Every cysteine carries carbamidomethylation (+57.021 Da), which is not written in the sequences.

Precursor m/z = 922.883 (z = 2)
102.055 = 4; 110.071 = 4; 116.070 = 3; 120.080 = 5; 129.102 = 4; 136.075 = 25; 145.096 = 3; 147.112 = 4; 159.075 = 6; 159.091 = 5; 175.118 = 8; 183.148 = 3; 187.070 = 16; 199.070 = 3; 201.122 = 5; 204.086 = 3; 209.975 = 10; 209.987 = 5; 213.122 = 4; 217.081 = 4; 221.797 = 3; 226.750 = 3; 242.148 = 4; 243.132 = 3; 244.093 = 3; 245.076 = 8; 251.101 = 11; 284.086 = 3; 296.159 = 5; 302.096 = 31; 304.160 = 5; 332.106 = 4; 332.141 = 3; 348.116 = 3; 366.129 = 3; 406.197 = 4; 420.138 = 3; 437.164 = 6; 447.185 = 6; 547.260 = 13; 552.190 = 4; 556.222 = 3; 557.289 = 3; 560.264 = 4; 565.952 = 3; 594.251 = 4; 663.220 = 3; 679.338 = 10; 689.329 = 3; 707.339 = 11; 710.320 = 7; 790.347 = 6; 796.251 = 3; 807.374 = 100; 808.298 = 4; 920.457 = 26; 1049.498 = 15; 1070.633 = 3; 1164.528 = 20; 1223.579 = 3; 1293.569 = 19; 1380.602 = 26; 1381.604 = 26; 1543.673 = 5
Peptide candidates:
#1 GEDYSEDELPYGWER, probability 0.99
Modifications: none; Theoretical neutral mass: 1843.7537 Da; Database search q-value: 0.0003; From protein: Membrane-associated guanylate kinase, WW and PDZ domain-containing protein 3-like (LOC116295259, A0A6P8HTZ1); Location: 279-293; Observed mass: 1843.751 Da
Peak assignments: 175.118 is y(1); 304.160 is y(2); 547.260 is y(4); 710.320 is y(5); 807.374 is y(6); 920.457 is y(7); 1049.498 is y(8); 1164.528 is y(9); 1293.569 is y(10); 1380.602 is y(11); 1543.673 is y(12); 187.070 is b(2); 302.096 is b(3); 552.190 is b(5); 790.347 is y(6)-NH3; 284.086 is b(3)-H2O; 663.220 is b(6)-H2O; 159.075 is a(2); 199.070 is int. SE-H2O; 217.081 is int. SE; 243.132 is int. EL; 245.076 is int. ED; 251.101 is int. YS; 332.106 is int. SED; 348.116 is int. DYS-H2O; 366.129 is int. DYS; 102.055 is imm. E; 136.075 is imm. Y; 159.091 is imm. W; 1381.604 is y(11) isotope

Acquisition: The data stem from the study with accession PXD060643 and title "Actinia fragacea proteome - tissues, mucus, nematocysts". Species: Actinia fragacea. Enzyme used for proteolysis: trypsin. The spectra were recorded on Q Exactive HF.